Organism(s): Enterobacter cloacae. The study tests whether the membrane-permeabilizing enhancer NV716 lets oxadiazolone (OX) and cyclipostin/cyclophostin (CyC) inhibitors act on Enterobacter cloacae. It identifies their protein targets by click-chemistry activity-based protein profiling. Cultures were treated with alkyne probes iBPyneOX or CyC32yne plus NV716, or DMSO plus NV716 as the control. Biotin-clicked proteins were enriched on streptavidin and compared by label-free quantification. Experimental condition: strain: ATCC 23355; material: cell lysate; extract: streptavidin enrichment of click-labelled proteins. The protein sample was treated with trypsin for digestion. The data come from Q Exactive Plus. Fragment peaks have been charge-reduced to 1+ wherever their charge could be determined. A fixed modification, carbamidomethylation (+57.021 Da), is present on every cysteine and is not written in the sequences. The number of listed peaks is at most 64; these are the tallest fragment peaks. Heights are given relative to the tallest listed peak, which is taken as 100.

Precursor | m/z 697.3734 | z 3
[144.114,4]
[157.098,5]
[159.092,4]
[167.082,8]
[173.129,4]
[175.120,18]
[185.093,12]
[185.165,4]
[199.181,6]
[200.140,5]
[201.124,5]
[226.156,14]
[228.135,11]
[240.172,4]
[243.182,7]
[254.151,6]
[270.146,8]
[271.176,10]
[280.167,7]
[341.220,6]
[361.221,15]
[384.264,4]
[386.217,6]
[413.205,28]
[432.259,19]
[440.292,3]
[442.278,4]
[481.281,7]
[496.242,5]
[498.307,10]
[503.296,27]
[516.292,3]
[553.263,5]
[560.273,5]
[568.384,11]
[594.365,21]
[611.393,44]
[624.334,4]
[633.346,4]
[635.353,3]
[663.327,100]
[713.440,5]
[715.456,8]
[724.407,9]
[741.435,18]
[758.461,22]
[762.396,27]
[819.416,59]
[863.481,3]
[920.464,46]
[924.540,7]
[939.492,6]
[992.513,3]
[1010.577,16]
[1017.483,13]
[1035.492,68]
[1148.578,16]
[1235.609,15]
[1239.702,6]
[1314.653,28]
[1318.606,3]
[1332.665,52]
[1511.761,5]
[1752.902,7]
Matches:
1. K(+43.01)VLNIFPSIDTGVCAASVR (prob. 0.65)
2. (+43.01)-KVLNIFPSIDTGVCAASVR (prob. 0.25)
Observed mass: 2089.098 Da
Assigned peaks (best match): [(663.327, "y6"), (1035.492, "y10"), (819.416, "y8"), (1332.665, "y13"), (920.464, "y9"), (611.393, "b5"), (1314.653, "y13-H2O"), (413.205, "internal-PSID"), (762.396, "y7"), (503.296, "y5"), (758.461, "b6"), (594.365, "b5-NH3"), (432.259, "y4"), (175.120, "y1"), (741.435, "b6-NH3"), (1148.578, "y11"), (1235.609, "y12"), (361.221, "y3"), (1017.483, "y10-H2O"), (185.093, "internal-PS"), (228.135, "internal-LN"), (498.307, "b4"), (271.176, "b2"), (167.082, "internal-PS-H2O"), (481.281, "b4-NH3"), (924.540, "b8-H2O"), (243.182, "a2"), (254.151, "b2-NH3"), (341.220, "internal-LNI"), (157.098, "internal-GV"), (200.140, "internal-LN-CO"), (201.124, "internal-SI"), (144.114, "a1"), (173.129, "internal-SI-CO"), (384.264, "b3"), (440.292, "internal-VLNI")]